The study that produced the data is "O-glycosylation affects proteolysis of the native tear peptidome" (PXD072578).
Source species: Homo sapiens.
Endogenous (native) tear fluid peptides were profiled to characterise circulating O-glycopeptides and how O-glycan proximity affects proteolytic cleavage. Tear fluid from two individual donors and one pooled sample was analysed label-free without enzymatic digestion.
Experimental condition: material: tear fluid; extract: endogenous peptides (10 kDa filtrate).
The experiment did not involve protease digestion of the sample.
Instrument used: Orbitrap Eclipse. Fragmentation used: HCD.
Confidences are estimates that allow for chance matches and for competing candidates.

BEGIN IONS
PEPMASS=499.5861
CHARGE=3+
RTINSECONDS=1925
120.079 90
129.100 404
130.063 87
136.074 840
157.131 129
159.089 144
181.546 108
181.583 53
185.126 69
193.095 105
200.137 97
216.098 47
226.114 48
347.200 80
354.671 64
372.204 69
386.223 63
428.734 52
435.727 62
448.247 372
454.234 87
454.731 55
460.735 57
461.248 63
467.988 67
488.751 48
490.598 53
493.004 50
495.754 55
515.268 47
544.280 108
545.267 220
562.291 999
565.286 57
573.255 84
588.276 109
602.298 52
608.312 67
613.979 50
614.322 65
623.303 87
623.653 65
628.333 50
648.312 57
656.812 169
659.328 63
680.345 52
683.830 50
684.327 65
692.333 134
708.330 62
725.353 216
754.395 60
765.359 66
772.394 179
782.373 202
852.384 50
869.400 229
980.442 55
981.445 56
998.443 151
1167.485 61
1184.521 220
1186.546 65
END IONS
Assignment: LAKWESGYNTRAT
Conf.: 0.99
Modifications: none | Formula: C66H101N19O21 | Calculated mass: 1495.7419 Da | Mass error: -3.7 ppm | Explained intensity: 66% | Bond coverage: 10 of 12 | From protein: Lysozyme C (LYZ, P61626) | Organism: Homo sapiens
Assigned peaks: y5 562.291, Y immonium 136.074, y4 448.247, y8 869.400, y10 1184.521, y5-NH3 545.267, y6 725.353, y7 782.373, b7 772.394, y11^2+ 656.812, y9 998.443, W immonium 159.089, y12^2+ 692.333, a2 157.131, y5-H2O 544.280, internal AK 200.137, y3 347.200, b2 185.126, y7-NH3 765.359, y6-NH3^2+ 354.671, y6-NH3 708.330, y10-NH3 1167.485, b7-H2O 754.395, y9-H2O isotope 981.445, y9-H2O 980.442, b12-H2O^2+ 680.345, y8-NH3 852.384, b5 628.333, internal NT 216.098